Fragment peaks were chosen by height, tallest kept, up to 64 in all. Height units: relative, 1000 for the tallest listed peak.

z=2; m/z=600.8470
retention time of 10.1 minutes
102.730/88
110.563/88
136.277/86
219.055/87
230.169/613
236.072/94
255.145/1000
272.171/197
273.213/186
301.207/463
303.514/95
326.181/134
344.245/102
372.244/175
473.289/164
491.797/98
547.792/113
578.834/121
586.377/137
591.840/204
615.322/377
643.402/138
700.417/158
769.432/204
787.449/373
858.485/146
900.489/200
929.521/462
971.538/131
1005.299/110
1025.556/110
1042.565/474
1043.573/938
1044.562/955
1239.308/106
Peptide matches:
1. [TMT6plex]-AATIGGSAAPR - 0.99
Mods: a TMT 6/10/11-plex tag on the N-terminus
Precursor error: -2.6 ppm
Matched intensity: 60%
Bonds covered: 9 of 10
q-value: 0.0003
Order not fixed by the main ion series: P10-R11
Ions assigned: whole tag = 230.169; y2-NH3 = 255.145; y2 = 272.171; a1 = 273.213; b1 = 301.207; y3-NH3 = 326.181; a2 = 344.245; b2 = 372.244; b3 = 473.289; b4 = 586.377; prec-H2O++ = 591.840; y7 = 615.322; b5 = 643.402; b6 = 700.417; b7-H2O = 769.432; b7 = 787.449; b8 = 858.485; y10 = 900.489; b9 = 929.521

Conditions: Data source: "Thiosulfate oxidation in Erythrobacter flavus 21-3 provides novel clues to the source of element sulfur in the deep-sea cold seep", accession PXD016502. The analysed material came from Qipengyuania flava. Protease used: trypsin. Spectra from Q Exactive Plus, fragmentation method HCD.